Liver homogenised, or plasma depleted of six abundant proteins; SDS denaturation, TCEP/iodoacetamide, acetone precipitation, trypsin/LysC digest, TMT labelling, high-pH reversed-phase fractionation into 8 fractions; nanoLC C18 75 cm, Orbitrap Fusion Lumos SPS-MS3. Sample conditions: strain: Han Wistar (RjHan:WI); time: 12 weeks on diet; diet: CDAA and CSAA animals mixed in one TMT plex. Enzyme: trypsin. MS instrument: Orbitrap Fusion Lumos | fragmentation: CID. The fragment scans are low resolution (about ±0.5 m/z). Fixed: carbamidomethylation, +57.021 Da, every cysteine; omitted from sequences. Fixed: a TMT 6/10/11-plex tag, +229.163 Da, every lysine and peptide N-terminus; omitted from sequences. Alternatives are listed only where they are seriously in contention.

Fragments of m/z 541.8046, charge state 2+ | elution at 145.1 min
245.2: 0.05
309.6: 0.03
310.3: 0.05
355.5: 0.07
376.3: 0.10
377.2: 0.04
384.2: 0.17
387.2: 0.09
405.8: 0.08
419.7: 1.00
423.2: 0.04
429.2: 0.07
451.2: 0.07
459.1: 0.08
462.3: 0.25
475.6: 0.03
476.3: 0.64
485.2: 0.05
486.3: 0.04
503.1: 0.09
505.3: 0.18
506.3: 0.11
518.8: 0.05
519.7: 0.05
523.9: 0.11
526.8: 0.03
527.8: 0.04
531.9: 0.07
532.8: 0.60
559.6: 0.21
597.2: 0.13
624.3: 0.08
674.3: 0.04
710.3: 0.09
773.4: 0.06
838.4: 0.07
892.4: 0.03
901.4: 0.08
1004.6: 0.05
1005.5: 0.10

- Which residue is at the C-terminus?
  L/I (leucine or isoleucine).

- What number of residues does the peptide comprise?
  Length: 8 residues.

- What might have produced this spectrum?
  DDHIGALL (95%)

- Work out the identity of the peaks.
  m/z 245.2: y2
m/z 384.2: b5²⁺
m/z 419.7: b6²⁺
m/z 476.3: b7²⁺
m/z 532.8: p-H2O²⁺
m/z 597.2: b3
m/z 710.3: b4
m/z 838.4: b6

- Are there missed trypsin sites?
  No missed cleavages.

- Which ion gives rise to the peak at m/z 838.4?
  The ion b6 accounts for m/z 838.4: the first 6 residues (DDHIGA), charge 1+.